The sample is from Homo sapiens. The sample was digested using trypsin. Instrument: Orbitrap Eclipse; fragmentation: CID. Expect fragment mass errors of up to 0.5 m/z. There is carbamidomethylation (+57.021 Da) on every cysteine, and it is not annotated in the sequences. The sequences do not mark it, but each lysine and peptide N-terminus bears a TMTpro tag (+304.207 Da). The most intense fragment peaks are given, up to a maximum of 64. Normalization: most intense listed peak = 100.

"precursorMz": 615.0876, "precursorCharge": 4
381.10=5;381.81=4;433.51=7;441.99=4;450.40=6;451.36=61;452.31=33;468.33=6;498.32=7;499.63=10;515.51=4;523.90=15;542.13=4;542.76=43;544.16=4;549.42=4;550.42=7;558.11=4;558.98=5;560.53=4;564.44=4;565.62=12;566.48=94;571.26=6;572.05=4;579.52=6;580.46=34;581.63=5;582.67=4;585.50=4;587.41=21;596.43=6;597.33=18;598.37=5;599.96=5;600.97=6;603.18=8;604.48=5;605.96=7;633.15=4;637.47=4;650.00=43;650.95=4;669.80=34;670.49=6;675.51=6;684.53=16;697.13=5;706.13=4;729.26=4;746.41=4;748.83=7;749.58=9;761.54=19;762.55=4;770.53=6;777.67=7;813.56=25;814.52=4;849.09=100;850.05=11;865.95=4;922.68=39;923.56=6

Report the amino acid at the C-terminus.
Lysine, K.

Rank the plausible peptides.
NHGVVALGDTVEEAFYK
Chance of being right: 95%

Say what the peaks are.
451.36 y1
597.33 y2-NH3
598.37 y2-NH3 isotope
684.53 b11++
761.54 y3
762.55 y3 isotope
813.56 b13++
849.09 b14++
922.68 b15++